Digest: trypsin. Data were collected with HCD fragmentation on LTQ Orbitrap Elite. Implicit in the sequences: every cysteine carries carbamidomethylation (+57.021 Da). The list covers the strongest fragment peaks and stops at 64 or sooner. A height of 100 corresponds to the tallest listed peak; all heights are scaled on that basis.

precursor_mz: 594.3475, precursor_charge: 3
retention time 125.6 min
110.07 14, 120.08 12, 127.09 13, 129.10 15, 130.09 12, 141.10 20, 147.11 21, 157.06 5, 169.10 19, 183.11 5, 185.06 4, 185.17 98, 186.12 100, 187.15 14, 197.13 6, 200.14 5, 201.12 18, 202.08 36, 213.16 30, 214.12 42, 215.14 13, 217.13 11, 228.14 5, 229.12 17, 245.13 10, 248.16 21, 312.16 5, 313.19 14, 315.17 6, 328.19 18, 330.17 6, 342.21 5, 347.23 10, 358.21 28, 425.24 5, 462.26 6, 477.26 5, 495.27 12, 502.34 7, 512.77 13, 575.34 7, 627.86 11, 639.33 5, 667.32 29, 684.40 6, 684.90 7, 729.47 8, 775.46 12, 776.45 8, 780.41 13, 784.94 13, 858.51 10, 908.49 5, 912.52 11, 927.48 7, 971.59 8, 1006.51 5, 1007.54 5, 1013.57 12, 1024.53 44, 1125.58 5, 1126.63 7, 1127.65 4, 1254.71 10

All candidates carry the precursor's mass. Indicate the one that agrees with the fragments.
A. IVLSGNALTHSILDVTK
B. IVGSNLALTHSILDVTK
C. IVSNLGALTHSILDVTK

It's C: IVSNLGALTHSILDVTK. Compare the matched b and y ions: 11 for A, 11 for B and 13 for C.

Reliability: confident, 99%
Peak annotations:
185.17 a2
213.16 b2
147.11 y1
248.16 y2
328.19 int. LDV
129.10 y1-18
110.07 immonium H
784.94 y15^2+
775.46 y7
1013.57 y9
130.09 y1-17
627.86 y12^2+
912.52 y8
347.23 y3
1254.71 y12
684.90 y13^2+ iso1
575.34 y5
462.26 y4
684.40 y13^2+
315.17 int. SNL
342.21 int. ILD